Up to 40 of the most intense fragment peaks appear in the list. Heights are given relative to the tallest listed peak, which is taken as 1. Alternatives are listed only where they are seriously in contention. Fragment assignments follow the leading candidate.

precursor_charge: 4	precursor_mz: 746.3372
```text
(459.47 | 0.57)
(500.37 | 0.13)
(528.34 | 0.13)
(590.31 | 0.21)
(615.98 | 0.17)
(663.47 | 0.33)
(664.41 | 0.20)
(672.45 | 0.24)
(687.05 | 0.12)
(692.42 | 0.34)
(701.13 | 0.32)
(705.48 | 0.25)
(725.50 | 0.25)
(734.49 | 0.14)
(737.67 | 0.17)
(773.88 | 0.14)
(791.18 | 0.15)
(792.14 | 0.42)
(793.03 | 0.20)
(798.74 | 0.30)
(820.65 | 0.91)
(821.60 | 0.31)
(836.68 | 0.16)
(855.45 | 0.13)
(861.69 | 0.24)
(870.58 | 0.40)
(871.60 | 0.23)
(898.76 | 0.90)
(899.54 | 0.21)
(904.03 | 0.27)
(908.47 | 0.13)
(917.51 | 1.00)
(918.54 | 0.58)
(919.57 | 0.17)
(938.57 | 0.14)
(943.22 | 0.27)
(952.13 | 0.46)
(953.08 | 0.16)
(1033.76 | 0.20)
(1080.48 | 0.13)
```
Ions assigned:
mz,ion
459.47,y8^2+
590.31,b5
615.98,b11^2+
672.45,b12^2+
692.42,y6
701.13,b13^2+
792.14,y13^2+
798.74,y21^3+
820.65,y14^2+ or y7
836.68,y22^3+
855.45,b8-18
861.69,b16-18^2+
870.58,b16^2+
898.76,y24^3+
917.51,y8
918.54,y8 isotope
943.22,b17-18^2+
952.13,b17^2+
1033.76,b18^2+
1080.48,y9
Best hit: C(+57.02)EGENPADKDNIGPIEYYPQGGFHFK (0.90)
PTMs: carbamidomethylation on C1
Calculated mass: 2981.3290 Da
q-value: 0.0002
Order not fixed by the main ion series: C1-E2, G3-E4, P6-N11, P14-E16, P19-Q20, G21-K26

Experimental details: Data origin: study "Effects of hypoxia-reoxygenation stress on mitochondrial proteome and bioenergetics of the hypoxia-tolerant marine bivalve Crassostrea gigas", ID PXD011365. The sample comes from Magallana gigas. Enzyme: trypsin. Fragments were measured at unit resolution, so match them within 0.5 m/z.